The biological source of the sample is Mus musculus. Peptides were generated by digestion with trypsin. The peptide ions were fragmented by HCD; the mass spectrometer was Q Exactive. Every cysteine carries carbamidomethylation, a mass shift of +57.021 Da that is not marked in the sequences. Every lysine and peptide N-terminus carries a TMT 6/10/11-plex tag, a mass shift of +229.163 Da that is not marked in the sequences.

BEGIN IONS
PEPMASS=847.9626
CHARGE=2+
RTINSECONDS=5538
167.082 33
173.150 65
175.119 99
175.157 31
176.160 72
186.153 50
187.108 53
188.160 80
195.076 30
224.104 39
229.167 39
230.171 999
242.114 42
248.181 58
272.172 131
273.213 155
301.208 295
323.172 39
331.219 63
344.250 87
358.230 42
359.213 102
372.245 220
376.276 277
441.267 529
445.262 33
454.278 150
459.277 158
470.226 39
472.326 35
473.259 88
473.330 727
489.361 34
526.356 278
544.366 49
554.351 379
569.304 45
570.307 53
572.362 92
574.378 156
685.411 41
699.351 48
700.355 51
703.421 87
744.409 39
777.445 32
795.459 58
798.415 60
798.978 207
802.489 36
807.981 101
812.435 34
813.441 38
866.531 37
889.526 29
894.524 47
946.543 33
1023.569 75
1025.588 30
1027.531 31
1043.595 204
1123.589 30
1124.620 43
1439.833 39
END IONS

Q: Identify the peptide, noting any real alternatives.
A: AAS[+79.9663]LPGSVETPK (0.99)

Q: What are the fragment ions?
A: 187.108 (int(SV)), 224.104 (int(PGS-H2O)), 230.171 (tag ion), 242.114 (int(PGS)), 273.213 (a1), 301.208 (b1), 344.250 (a2), 372.245 (b2), 376.276 (y1), 441.267 (b3-H3PO4), 445.262 (y6²⁺), 470.226 (int(PGSVE)), 473.330 (y2), 554.351 (b4-H3PO4), 574.378 (y3), 685.411 (y4-H2O), 703.421 (y4), 795.459 (b7-H3PO4), 798.978 (prec-H3PO4²⁺), 802.489 (y5), 889.526 (y6), 894.524 (b8-H3PO4), 946.543 (y7), 1023.569 (b9-H3PO4), 1025.588 (y8-H2O), 1043.595 (y8), 1124.620 (b10-H3PO4)

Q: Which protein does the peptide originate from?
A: PDZ domain-containing protein 2 (Pdzd2, E9Q1M1), residues 1059 to 1070.

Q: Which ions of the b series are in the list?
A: b1 and b2.

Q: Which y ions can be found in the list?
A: y1, y2, y3, y4, y5, y6, y7 and y8.

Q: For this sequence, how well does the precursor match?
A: The expected m/z is 847.9602, making the error +2.9 ppm.